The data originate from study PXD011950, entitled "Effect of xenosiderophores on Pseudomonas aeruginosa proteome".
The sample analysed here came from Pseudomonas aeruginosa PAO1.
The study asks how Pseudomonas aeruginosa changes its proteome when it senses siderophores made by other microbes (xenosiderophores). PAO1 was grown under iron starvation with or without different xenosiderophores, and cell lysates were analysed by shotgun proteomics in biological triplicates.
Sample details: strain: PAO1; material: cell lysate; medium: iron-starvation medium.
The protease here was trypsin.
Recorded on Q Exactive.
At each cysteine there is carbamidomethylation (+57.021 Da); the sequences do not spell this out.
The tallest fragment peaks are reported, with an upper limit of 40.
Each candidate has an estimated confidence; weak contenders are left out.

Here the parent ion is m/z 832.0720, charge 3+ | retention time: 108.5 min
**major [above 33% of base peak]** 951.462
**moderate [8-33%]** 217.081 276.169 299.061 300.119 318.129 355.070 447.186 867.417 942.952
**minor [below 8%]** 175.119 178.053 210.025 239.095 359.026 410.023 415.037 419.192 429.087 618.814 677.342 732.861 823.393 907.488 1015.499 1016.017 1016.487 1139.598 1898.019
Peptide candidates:
* SETFKPAPGDVELVQREECFR - high
Modifications: only the fixed ones | Theoretical neutral mass: 2493.1958 Da | Error: -0.7 ppm | Share of listed intensity explained: 77% | Cleavages seen: 8 of 20 | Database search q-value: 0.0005 | From protein: ADP-ribose pyrophosphatase (aspP, Q9HUJ4) | Taxon: Pseudomonas aeruginosa
Assigned peaks: y1 = 175.119 | b2 = 217.081 | internal-FK = 276.169 | b3-H2O = 300.119 | b3 = 318.129 | b4-H2O = 447.186 | y9²⁺ = 618.814 | b13-H2O²⁺ = 677.342 | y11²⁺ = 732.861 | y14²⁺ = 867.417 | y16-NH3²⁺ = 942.952 | y16²⁺ = 951.462 | y17²⁺ = 1015.499